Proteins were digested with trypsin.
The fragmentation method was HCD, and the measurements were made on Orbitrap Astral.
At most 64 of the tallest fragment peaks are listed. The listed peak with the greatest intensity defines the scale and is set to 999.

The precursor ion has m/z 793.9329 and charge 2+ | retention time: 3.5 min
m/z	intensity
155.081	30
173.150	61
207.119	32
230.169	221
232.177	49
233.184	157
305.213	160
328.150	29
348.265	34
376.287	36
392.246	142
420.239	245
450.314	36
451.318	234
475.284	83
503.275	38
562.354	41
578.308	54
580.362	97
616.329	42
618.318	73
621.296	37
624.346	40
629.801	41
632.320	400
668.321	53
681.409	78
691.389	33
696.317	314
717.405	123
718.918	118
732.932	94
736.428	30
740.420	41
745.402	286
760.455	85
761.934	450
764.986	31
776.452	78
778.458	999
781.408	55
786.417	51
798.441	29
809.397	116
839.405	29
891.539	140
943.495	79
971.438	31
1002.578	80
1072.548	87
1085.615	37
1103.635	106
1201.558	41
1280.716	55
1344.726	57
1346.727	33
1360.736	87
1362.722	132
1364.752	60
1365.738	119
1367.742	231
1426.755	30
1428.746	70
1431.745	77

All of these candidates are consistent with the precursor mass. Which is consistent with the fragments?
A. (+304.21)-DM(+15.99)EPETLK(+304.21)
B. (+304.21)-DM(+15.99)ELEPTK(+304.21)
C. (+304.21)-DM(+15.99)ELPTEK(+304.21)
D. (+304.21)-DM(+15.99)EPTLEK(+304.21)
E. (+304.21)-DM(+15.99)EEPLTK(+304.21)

The answer is (+304.21)-DM(+15.99)ELPTEK(+304.21), option C.

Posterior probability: 0.99
Annotation: 451.318 [y1], 580.362 [y2], 681.409 [y3], 778.458 [y4], 891.539 [y5], 420.239 [b1], 696.317 [b3], 809.397 [b4], 562.354 [y2-H2O], 760.455 [y4-H2O], 1002.578 [y6-H2O], 503.275 [b2-CH4SO], 632.320 [b3-CH4SO], 745.402 [b4-CH4SO], 943.495 [b6-CH4SO], 1072.548 [b7-CH4SO], 392.246 [a1], 668.321 [a3], 781.408 [a4], 761.934 [parent-CH4SO^2], 328.150 [int(PTE)], 305.213 [intact tag]